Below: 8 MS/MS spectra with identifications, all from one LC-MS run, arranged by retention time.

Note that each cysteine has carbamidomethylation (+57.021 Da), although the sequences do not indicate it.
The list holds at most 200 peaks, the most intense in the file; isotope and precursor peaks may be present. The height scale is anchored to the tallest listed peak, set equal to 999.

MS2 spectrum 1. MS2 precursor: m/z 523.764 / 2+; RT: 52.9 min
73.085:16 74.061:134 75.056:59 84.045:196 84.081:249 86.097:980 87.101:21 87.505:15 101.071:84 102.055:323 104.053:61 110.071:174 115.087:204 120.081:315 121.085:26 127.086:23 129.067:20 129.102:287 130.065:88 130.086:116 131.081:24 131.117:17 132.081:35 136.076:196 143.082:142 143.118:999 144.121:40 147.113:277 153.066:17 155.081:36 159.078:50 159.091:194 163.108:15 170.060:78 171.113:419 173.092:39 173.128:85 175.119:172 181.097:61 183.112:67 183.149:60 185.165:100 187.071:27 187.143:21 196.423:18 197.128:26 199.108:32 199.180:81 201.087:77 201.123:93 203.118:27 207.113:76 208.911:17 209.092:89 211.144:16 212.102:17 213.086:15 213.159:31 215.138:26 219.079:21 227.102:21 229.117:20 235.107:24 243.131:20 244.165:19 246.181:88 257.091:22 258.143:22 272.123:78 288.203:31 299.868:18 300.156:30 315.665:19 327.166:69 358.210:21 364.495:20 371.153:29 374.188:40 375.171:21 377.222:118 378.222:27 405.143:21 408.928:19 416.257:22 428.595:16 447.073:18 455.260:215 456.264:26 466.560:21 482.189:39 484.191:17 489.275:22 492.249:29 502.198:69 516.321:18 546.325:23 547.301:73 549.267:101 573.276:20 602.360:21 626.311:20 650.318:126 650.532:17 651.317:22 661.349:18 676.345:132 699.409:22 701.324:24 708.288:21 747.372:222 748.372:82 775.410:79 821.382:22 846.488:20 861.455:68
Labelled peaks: 147.113: y1 | 246.181: y2 | 377.222: y3 | 492.249: y4 | 549.267: y5 | 650.318: y6 | 747.372: y7 | 374.188: y7^2+ | 171.113: b2 | 300.156: b3 | 129.102: y1-H2O | 130.086: y1-NH3 | 143.118: a2 | 371.153: internal-PTGN(+0.98) | 405.143: internal-TGN(+0.98)M | 502.198: internal-PTGN(+0.98)M | 74.061: imm(T) | 84.045: imm(E-H2O) | 84.081: imm(K-NH3) | 86.097: imm(L/I) | 102.055: imm(E) | 104.053: imm(M) | 87.101: imm(L/I) M+1 | 144.121: a2 M+1 | 378.222: y3 M+1 | 651.317: y6 M+1 | 748.372: y7 M+1
Sequence: GIEPTGN(+0.98)MVK
Probability: 99%
PTMs: deamidation on N7

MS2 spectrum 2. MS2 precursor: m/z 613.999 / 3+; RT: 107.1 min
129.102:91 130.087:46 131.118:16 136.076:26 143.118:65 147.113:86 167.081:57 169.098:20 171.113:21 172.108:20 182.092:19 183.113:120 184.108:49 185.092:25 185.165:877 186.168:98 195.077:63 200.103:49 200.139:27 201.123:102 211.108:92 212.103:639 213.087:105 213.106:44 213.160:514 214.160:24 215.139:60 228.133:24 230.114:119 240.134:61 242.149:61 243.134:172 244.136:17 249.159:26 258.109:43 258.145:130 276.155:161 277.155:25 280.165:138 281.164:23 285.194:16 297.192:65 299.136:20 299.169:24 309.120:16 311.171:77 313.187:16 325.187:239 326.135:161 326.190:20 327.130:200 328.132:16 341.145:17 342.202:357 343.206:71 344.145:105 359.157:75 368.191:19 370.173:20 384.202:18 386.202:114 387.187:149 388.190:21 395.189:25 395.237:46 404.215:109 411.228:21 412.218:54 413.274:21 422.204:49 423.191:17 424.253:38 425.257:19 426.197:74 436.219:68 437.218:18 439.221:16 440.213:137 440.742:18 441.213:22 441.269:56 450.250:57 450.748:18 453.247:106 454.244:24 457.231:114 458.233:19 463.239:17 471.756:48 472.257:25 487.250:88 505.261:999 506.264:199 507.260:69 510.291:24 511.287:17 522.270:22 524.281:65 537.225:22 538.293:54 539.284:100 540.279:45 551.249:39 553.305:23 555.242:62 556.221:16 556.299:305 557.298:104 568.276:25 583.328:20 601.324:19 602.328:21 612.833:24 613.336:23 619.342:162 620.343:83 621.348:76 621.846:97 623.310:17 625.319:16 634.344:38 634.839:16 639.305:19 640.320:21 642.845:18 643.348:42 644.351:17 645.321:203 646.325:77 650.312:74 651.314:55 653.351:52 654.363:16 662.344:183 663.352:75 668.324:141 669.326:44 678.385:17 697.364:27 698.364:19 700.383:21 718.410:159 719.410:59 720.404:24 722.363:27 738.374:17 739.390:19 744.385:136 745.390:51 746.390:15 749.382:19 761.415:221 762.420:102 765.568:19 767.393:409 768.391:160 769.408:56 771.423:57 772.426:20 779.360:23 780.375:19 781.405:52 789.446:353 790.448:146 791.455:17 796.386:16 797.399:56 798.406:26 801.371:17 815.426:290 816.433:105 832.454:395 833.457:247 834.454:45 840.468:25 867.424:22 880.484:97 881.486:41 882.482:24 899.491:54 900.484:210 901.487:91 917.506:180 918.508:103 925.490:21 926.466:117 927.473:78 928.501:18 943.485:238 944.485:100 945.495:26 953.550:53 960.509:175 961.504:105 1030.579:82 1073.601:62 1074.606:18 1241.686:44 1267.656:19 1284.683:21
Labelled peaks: 147.113: y1 | 276.155: y2 | 404.215: y3 | 505.261: y4 | 662.344: y5 | 761.415: y6 | 832.454: y7 | 960.509: y8 | 1073.601: y9 | 1284.683: y11 | 642.845: y11^2+ | 213.160: b2 | 342.202: b3 | 441.269: b4 | 556.299: b5 | 653.351: b6 | 767.393: b7 | 880.484: b8 | 129.102: y1-H2O | 130.087: y1-NH3 | 258.145: y2-H2O | 386.202: y3-H2O | 387.187: y3-NH3 | 487.250: y4-H2O | 645.321: y5-NH3 | 744.385: y6-NH3 | 815.426: y7-NH3 | 943.485: y8-NH3 | 471.756: y8-H2O^2+ | 1267.656: y11-NH3 | 749.382: b7-H2O | 185.165: a2 | 413.274: a4 | 143.118: internal-AV-CO | 171.113: internal-AV | 172.108: internal-QA-CO | 184.108: internal-PN-CO | 185.092: internal-DP-CO | 200.103: internal-QA | 200.139: internal-NI-CO | 212.103: internal-PN | 213.087: internal-DP | 215.139: internal-LE-CO | 228.133: internal-NI | 230.114: internal-TQ | 242.149: internal-IQ | 243.134: internal-LE | 258.109: internal-QE | 299.169: internal-QAV | 313.187: internal-IQA | 325.187: internal-PNI | 326.135: internal-EVD-H2O | 327.130: internal-DPN | 341.145: internal-TQE-H2O | 344.145: internal-EVD | 359.157: internal-TQE | 426.197: internal-VDPN | 440.213: internal-DPNI | 453.247: internal-PNIQ | 457.231: internal-LEVD | 524.281: internal-PNIQA | 186.168: a2 M+1 | 213.106: internal-PN M+1 | 244.136: internal-LE M+1 | 277.155: y2 M+1 | 326.190: internal-PNI M+1 | 328.132: internal-DPN M+1 | 343.206: b3 M+1 | 388.190: y3-NH3 M+1 | 441.213: internal-DPNI M+1 | 458.233: internal-LEVD M+1 | 472.257: y8-H2O^2+ M+1 | 506.264: y4 M+1 | 557.298: b5 M+1 | 646.325: y5-NH3 M+1 | 663.352: y5 M+1 | 745.390: y6-NH3 M+1 | 746.390: y6-NH3 M+2 | 762.420: y6 M+1 | 768.391: b7 M+1 | 816.433: y7-NH3 M+1 | 833.457: y7 M+1 | 834.454: y7 M+2 | 881.486: b8 M+1 | 882.482: b8 M+2 | 944.485: y8-NH3 M+1 | 945.495: y8-NH3 M+2 | 961.504: y8 M+1 | 1074.606: y9 M+1
Sequence: VLEVDPNIQAVR(+0.98)TQEK
Probability: 99%
PTMs: citrullination on R12

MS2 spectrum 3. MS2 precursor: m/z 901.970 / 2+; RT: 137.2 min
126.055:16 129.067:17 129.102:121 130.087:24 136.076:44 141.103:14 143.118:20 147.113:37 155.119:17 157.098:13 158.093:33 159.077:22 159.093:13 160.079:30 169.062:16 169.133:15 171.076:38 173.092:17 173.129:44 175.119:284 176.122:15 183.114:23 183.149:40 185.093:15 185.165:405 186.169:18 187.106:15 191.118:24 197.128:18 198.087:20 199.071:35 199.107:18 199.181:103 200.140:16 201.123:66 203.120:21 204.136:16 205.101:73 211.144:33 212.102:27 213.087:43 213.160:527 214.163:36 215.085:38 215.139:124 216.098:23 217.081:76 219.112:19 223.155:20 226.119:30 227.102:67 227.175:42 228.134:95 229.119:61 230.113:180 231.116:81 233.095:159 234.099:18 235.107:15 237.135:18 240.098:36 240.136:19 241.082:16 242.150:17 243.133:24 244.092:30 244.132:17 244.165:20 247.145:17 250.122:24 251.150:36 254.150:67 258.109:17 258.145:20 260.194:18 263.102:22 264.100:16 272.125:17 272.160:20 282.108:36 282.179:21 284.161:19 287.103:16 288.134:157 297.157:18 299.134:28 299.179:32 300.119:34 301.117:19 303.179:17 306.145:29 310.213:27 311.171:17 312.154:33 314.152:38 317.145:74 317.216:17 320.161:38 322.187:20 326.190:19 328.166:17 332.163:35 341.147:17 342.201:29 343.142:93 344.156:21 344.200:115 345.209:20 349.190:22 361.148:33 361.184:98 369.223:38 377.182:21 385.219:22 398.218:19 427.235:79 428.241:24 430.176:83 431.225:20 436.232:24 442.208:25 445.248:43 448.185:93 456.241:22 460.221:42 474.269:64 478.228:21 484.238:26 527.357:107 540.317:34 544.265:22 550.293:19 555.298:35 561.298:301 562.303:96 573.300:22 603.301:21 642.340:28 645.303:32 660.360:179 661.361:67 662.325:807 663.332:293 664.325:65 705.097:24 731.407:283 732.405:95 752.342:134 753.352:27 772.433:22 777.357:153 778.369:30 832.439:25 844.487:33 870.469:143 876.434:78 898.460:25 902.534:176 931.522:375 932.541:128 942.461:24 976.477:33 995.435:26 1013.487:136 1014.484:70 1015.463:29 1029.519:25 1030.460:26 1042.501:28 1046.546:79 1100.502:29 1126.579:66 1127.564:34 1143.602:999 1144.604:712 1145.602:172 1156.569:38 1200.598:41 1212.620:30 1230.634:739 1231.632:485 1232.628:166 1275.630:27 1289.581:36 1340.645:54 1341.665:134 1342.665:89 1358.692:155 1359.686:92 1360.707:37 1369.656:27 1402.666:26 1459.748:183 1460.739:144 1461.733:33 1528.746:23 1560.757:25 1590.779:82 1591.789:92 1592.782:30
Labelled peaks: 175.119: y1 | 361.184: y3 | 474.269: y4 | 561.298: y5 | 660.360: y6 | 731.407: y7 | 844.487: y8 | 931.522: y9 | 1046.546: y10 | 1143.602: y11 | 1230.634: y12 | 1358.692: y13 | 1459.748: y14 | 1590.779: y15 | 213.160: b2 | 344.200: b3 | 445.248: b4 | 573.300: b5 | 158.093: y1-NH3 | 344.156: y3-NH3 | 1029.519: y10-NH3 | 1126.579: y11-NH3 | 1212.620: y12-H2O | 1341.665: y13-NH3 | 326.190: b3-H2O | 427.235: b4-H2O | 555.298: b5-H2O | 185.165: a2 | 157.098: internal-SP-CO | 173.129: internal-SL-CO | 183.114: internal-SL-H2O | 185.093: internal-SP | 187.106: internal-VS | 198.087: internal-QS-H2O | 201.123: internal-SL | 203.120: internal-VM-CO | 205.101: internal-MT-CO | 212.102: internal-TQ-H2O | 213.087: internal-PD | 215.085: internal-MT-H2O | 216.098: internal-QS | 230.113: internal-TQ | 231.116: internal-VM | 233.095: internal-MT | 240.136: internal-AVS-H2O | 254.150: internal-SLA-H2O | 258.145: internal-AVS | 272.160: internal-SLA | 282.108: internal-SPD-H2O | 299.134: internal-TQS-H2O | 300.119: internal-SPD | 314.152: internal-VMT-H2O | 317.145: internal-TQS | 332.163: internal-VMT | 448.185: internal-MTQS | 460.221: internal-VMTQ | 484.238: internal-PDSLA | 176.122: y1 M+1 | 186.169: a2 M+1 | 214.163: b2 M+1 | 234.099: internal-MT M+1 | 428.241: b4-H2O M+1 | 562.303: y5 M+1 | 661.361: y6 M+1 | 732.405: y7 M+1 | 1144.604: y11 M+1 | 1145.602: y11 M+2 | 1231.632: y12 M+1 | 1232.628: y12 M+2 | 1342.665: y13-NH3 M+1 | 1359.686: y13 M+1 | 1460.739: y14 M+1 | 1461.733: y14 M+2 | 1591.789: y15 M+1 | 1592.782: y15 M+2
Sequence: IVMTQSPDSLAVSLGER
Probability: 99%
PTMs: none

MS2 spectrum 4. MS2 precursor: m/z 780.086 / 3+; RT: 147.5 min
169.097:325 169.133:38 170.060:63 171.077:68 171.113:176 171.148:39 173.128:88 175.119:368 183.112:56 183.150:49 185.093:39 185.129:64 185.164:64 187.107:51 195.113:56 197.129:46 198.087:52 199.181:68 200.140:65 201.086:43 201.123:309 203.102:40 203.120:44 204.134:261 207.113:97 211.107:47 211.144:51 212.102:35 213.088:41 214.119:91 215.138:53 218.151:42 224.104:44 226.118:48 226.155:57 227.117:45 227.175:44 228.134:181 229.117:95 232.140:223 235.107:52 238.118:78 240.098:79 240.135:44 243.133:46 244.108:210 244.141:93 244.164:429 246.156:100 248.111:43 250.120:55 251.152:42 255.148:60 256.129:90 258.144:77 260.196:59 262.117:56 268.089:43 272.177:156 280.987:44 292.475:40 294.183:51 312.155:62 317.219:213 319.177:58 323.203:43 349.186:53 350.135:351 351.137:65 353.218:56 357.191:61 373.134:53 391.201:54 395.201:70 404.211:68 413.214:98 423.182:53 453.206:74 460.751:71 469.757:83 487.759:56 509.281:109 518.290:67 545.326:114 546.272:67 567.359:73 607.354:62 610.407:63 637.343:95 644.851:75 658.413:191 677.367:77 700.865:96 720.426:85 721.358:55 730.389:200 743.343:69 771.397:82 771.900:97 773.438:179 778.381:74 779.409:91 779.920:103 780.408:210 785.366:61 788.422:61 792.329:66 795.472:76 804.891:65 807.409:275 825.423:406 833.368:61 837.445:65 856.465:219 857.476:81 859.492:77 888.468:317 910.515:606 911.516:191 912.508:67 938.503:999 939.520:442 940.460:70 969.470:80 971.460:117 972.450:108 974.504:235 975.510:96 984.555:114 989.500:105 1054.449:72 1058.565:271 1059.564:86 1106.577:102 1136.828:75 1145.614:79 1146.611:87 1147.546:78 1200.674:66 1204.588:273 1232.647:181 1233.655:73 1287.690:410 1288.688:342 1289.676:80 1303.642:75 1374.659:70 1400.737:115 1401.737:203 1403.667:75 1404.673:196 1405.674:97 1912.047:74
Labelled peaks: 204.134: y2 | 317.219: y3 | 545.326: y5 | 658.413: y6 | 773.438: y7 | 888.468: y8 | 1058.565: y10 | 1145.614: y11 | 1232.647: y12 | 1400.737: y14 | 700.865: y14^2+ | 244.141: b2 | 509.281: b5 | 255.148: b5^2+ | 637.343: b6 | 319.177: b6^2+ | 825.423: b8 | 413.214: b8^2+ | 938.503: b9 | 469.757: b9^2+ | 518.290: b10^2+ | 1106.577: b11 | 187.107: y2-NH3 | 227.117: b2-NH3 | 721.358: b7-NH3 | 807.409: b8-H2O | 404.211: b8-H2O^2+ | 460.751: b9-H2O^2+ | 910.515: a9 | 238.118: internal-PAS-H2O | 240.135: internal-SGL-H2O | 256.129: internal-PAS | 258.144: internal-SGL | 911.516: a9 M+1 | 1059.564: y10 M+1 | 1146.611: y11 M+1 | 1233.655: y12 M+1
Sequence: SRPPAQTSLPASSGLDDLDLLGK
Probability: 90%
PTMs: none

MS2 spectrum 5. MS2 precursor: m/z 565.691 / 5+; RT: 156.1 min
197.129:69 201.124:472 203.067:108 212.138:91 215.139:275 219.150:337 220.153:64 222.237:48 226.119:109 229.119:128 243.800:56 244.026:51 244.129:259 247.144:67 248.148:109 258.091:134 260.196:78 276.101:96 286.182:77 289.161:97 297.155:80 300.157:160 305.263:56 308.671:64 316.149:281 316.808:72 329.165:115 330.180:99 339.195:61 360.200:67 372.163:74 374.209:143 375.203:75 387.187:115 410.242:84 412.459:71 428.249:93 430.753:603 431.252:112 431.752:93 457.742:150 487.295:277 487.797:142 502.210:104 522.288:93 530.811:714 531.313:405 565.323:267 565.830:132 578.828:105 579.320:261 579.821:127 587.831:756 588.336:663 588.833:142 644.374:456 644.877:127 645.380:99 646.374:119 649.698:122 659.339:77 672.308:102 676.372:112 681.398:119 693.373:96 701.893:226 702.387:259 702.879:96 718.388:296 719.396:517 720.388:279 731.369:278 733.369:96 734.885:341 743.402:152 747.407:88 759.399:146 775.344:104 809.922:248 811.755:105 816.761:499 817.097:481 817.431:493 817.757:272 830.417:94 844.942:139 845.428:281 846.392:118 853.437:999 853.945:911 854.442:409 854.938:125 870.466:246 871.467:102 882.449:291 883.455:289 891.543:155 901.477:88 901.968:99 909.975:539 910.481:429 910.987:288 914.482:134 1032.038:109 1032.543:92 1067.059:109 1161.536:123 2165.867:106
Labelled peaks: 676.372: y5 | 747.407: y6 | 374.209: y6^2+ | 430.753: y7^2+ | 487.295: y8^2+ | 530.811: y9^2+ | 587.831: y10^2+ | 644.374: y11^2+ | 701.893: y12^2+ | 759.399: y13^2+ | 809.922: y14^2+ | 853.437: y15^2+ | 909.975: y16^2+ | 649.698: y17^3+ | 1067.059: y19^2+ | 816.761: y22^3+ | 522.288: y4-NH3 | 659.339: y5-NH3 | 330.180: y5-NH3^2+ | 578.828: y10-H2O^2+ | 579.320: y10-NH3^2+ | 693.373: y12-NH3^2+ | 844.942: y15-NH3^2+ | 901.477: y16-NH3^2+ | 201.124: internal-LS | 203.067: internal-SD | 229.119: internal-DL | 244.129: internal-DK | 300.157: internal-DLA | 316.149: internal-SDL | 387.187: internal-SDLA | 428.249: internal-LADK | 431.252: y7^2+ M+1 | 431.752: y7^2+ M+2 | 487.797: y8^2+ M+1 | 531.313: y9^2+ M+1 | 579.821: y10-NH3^2+ M+1 | 588.336: y10^2+ M+1 | 588.833: y10^2+ M+2 | 644.877: y11^2+ M+1 | 645.380: y11^2+ M+2 | 817.097: y22^3+ M+1 | 817.431: y22^3+ M+2 | 853.945: y15^2+ M+1 | 854.442: y15^2+ M+2 | 854.938: y15^2+ M+3 | 910.481: y16^2+ M+1 | 910.987: y16^2+ M+2
Sequence: (+43.01)-M(+15.99)SVSDLADKLSTDDLNSLIAHAHRR
Probability: 90%
PTMs: carbamylation on the N-terminus and oxidation on M1

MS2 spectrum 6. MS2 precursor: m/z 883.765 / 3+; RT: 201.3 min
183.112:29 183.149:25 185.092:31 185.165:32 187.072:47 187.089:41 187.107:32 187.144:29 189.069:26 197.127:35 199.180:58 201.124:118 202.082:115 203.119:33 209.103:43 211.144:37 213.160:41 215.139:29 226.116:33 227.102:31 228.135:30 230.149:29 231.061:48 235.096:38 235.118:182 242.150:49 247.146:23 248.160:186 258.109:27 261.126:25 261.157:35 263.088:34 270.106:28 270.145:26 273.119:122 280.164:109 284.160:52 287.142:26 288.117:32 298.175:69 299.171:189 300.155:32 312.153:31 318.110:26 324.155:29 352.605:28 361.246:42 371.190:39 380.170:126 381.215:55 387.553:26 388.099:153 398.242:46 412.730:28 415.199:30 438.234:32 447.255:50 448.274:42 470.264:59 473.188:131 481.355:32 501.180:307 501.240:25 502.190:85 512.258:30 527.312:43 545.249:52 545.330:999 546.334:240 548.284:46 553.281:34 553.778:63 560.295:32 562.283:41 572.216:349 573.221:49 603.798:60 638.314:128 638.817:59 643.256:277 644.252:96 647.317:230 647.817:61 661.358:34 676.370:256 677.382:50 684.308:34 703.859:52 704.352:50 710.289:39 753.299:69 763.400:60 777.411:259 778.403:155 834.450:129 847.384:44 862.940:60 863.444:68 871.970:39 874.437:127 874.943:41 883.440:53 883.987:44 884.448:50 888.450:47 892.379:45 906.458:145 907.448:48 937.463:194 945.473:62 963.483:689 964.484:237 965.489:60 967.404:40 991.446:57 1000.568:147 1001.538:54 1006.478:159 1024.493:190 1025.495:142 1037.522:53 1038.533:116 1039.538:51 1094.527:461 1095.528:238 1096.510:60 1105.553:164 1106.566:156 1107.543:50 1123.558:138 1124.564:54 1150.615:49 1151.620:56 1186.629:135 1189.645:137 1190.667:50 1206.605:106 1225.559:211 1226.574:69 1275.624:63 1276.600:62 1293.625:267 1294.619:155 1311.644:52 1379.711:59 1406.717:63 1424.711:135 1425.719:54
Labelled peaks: 248.160: y2 | 361.246: y3 | 448.274: y4 | 545.330: y5 | 676.370: y6 | 906.458: y8 | 963.483: y9 | 1094.527: y10 | 1225.559: y11 | 242.150: b2 | 777.411: b7 | 937.463: b8 | 1024.493: b9 | 1123.558: b10 | 562.283: b10^2+ | 1311.644: b12 | 1424.711: b13 | 230.149: y2-H2O | 527.312: y5-H2O | 888.450: y8-H2O | 945.473: y9-H2O | 1096.510: y20-H2O^2+ | 1006.478: b9-H2O | 1105.553: b10-H2O | 553.281: b10-H2O^2+ | 553.778: b10-NH3^2+ | 1206.605: b11-H2O | 603.798: b11-H2O^2+ | 1293.625: b12-H2O | 647.317: b12-H2O^2+ | 1406.717: b13-H2O | 703.859: b13-H2O^2+ | 704.352: b13-NH3^2+ | 183.112: internal-VT-H2O | 185.092: internal-PS | 187.072: internal-GE | 187.107: internal-SV | 187.144: internal-IT-CO | 189.069: internal-MG | 197.127: internal-IT-H2O | 201.124: internal-VT | 209.103: internal-HA | 215.139: internal-IT | 228.135: internal-QV | 235.096: internal-MM-CO | 263.088: internal-MM | 270.106: internal-GET-H2O | 280.164: internal-PSI-H2O | 288.117: internal-GET | 298.175: internal-PSI | 318.110: internal-MGE | 546.334: y5 M+1 | 647.817: b12-H2O^2+ M+1 | 964.484: y9 M+1 | 965.489: y9 M+2 | 1025.495: b9 M+1 | 1095.528: y10 M+1 | 1124.564: b10 M+1 | 1294.619: b12-H2O M+1 | 1425.719: b13 M+1
Sequence: LQVVEHACSVTSLMMGETMPSITK
Probability: 99%
PTMs: only the fixed ones

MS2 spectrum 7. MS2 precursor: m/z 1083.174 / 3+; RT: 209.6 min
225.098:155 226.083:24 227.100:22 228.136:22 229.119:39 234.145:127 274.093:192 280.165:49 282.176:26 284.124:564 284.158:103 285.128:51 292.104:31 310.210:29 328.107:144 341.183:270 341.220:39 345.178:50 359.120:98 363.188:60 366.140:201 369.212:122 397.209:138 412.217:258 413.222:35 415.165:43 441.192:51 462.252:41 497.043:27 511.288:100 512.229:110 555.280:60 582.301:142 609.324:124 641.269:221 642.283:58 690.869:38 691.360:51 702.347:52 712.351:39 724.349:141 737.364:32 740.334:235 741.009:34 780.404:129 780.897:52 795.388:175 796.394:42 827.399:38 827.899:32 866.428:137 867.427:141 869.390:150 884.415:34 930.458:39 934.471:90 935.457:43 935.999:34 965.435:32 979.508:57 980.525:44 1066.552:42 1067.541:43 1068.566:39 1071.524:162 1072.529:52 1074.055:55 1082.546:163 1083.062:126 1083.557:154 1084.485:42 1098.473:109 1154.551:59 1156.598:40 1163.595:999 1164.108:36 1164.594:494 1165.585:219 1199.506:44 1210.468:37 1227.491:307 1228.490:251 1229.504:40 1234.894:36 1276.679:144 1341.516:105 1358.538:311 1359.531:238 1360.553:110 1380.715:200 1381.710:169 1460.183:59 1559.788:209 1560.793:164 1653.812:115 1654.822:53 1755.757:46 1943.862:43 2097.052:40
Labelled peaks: 234.145: y2 | 363.188: y3 | 462.252: y4 | 609.324: y5 | 724.349: y6 | 795.388: y7 | 866.428: y8 | 979.508: y9 | 1066.552: y10 | 1163.595: y11 | 582.301: y11^2+ | 1276.679: y12 | 1559.788: y15 | 780.404: y15^2+ | 345.178: b3 | 284.124: internal-PAD | 359.120: internal-END | 369.212: internal-PSLA | 397.209: internal-PADL | 555.280: internal-PSLAAD | 285.128: internal-PAD M+1 | 796.394: y7 M+1 | 867.427: y8 M+1 | 1164.594: y11 M+1 | 1560.793: y15 M+1
Sequence: EKSHCIAEVENDEM(+15.99)PADLPSLAADFVESK
Probability: 90%
PTMs: oxidation on M14

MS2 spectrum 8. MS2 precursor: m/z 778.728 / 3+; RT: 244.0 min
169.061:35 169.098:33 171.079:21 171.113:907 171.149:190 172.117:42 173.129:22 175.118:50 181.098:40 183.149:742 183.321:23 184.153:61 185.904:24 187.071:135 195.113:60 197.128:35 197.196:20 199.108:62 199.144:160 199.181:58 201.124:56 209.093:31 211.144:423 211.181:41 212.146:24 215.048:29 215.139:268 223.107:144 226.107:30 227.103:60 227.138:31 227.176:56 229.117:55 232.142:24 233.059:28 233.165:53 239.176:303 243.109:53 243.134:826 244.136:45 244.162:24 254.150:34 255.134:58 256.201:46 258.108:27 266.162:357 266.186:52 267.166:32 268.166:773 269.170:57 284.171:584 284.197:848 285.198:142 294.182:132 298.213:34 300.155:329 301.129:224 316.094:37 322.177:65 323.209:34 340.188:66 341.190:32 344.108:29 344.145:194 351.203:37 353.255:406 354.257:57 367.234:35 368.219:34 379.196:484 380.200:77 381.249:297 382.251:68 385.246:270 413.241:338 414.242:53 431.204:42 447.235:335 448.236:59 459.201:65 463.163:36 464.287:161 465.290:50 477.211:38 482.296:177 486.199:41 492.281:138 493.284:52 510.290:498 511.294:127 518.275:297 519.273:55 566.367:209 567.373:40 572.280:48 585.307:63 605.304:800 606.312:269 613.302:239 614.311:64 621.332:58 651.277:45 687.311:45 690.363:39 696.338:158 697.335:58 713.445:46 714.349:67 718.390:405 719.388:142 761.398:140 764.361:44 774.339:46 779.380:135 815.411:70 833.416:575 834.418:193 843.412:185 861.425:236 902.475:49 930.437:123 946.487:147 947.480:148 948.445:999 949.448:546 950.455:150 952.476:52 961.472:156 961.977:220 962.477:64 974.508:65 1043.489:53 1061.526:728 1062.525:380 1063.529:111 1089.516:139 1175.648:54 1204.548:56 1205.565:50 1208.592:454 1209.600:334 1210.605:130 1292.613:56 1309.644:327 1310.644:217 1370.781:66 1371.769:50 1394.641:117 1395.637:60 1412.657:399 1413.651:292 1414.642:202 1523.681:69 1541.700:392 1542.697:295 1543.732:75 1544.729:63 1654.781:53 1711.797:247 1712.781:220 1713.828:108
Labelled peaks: 284.171: y2 | 447.235: y3 | 518.275: y4 | 605.304: y5 | 718.390: y6 | 833.416: y7 | 948.445: y8 | 1061.526: y9 | 1208.592: y10 | 1309.644: y11 | 1711.797: y14 | 227.176: b2 | 266.162: y2-H2O | 815.411: y7-H2O | 930.437: y8-H2O | 1292.613: y11-NH3 | 199.181: a2 | 268.166: internal-PLG | 284.197: internal-LGL | 300.155: internal-GLE | 322.177: internal-LEP-H2O | 340.188: internal-LEP | 344.145: internal-IDD | 381.249: internal-PLGL | 413.241: internal-LGLE | 459.201: internal-SAYH | 510.290: internal-PLGLE | 267.166: y2-H2O M+1 | 269.170: internal-PLG M+1 | 285.198: internal-LGL M+1 | 341.190: internal-LEP M+1 | 382.251: internal-PLGL M+1 | 414.242: internal-LGLE M+1 | 448.236: y3 M+1 | 511.294: internal-PLGLE M+1 | 519.273: y4 M+1 | 606.312: y5 M+1 | 719.388: y6 M+1 | 834.418: y7 M+1 | 949.448: y8 M+1 | 950.455: y8 M+2 | 1062.525: y9 M+1 | 1063.529: y9 M+2 | 1209.600: y10 M+1 | 1210.605: y10 M+2 | 1310.644: y11 M+1
Sequence: LLEPLGLECTFIDDISAYHK
Probability: 98%
PTMs: only the fixed ones

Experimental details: Material from Homo sapiens was analysed. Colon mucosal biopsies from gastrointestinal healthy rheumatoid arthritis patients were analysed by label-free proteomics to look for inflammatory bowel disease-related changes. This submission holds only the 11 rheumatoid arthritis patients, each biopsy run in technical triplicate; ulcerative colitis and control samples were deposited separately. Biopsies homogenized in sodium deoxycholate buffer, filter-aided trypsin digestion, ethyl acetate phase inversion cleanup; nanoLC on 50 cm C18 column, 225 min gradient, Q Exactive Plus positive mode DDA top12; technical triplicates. The sample: material: colon mucosa biopsy; clinical group: rheumatoid arthritis, gastrointestinal healthy; method: label-free LC-MS/MS, Q Exactive Plus, positive DDA. The fragmentation method was HCD.